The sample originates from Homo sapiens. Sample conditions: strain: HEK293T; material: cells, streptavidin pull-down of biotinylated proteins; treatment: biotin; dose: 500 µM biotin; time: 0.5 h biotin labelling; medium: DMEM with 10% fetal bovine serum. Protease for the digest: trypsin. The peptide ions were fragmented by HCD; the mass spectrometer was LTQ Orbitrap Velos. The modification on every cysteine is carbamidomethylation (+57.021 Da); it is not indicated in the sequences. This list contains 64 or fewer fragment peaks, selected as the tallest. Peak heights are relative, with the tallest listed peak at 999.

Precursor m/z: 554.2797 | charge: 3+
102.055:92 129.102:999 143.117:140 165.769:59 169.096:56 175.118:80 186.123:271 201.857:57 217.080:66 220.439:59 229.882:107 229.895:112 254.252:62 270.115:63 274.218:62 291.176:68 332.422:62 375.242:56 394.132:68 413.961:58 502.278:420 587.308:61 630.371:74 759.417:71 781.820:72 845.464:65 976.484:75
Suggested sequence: GKNSIDASEEKPVMR, 0.90
PTMs: none | Chemical formula: C68H117N21O25S | Mass error: -4.7 ppm | Bond coverage: 5 of 14 | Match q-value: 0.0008 | Protein: Lymphoid-specific helicase (HELLS, Q9NRZ9) | Position in protein: 112-126 | Measured neutral mass: 1659.817 Da
Peak identities: imm E = 102.055, b2-NH3 = 169.096, y1 = 175.118, b2 = 186.123, y4 = 502.278, y5 = 630.371, y6 = 759.417